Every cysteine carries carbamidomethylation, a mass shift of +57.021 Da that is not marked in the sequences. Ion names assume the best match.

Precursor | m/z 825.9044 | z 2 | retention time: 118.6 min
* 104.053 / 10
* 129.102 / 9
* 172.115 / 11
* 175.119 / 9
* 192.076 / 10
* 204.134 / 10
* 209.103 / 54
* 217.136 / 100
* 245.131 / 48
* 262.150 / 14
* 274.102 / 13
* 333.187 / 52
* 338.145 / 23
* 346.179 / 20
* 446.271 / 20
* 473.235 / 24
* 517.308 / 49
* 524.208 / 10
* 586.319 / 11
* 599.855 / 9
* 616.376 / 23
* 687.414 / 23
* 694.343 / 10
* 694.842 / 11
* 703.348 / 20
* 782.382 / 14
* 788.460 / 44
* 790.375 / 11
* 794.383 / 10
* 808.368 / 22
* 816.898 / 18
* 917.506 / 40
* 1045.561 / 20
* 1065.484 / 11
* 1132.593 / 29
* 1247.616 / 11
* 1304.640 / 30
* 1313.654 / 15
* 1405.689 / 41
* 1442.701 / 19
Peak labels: 217.136 (a2), 333.187 (y3), 517.308 (y5), 245.131 (b2), 788.460 (y8), 1405.689 (y14), 917.506 (y9), 1304.640 (y13), 1132.593 (y11), 616.376 (y6), 687.414 (y7), 703.348 (y14^2+), 446.271 (y4), 346.179 (b3), 1045.561 (y10), 816.898 (precursor-NH3^2+), 262.150 (y2), 274.102 (int TGD), 1247.616 (y12), 694.842 (y14-H2O^2+ iso1), 694.343 (y14-H2O^2+), 104.053 (immonium M), 175.119 (y1)
Ranking:
1. MITGDSQETAVAIASR picked at isotope +1 (confidence 0.90)
Modified residues: none
Elemental formula: C67H116N20O26S
Share of listed intensity explained: 71%
Backbone bonds with an ion: 14 of 15
Species: Homo sapiens
Neutral mass: 1649.794 Da (M+1 peak)
Order taken from the database: M1-I2

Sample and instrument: This sample is of Homo sapiens origin. Experimental condition: material: cell line; strain: 59M. The peptides come from proteins digested with trypsin. Fragment ions were generated by HCD.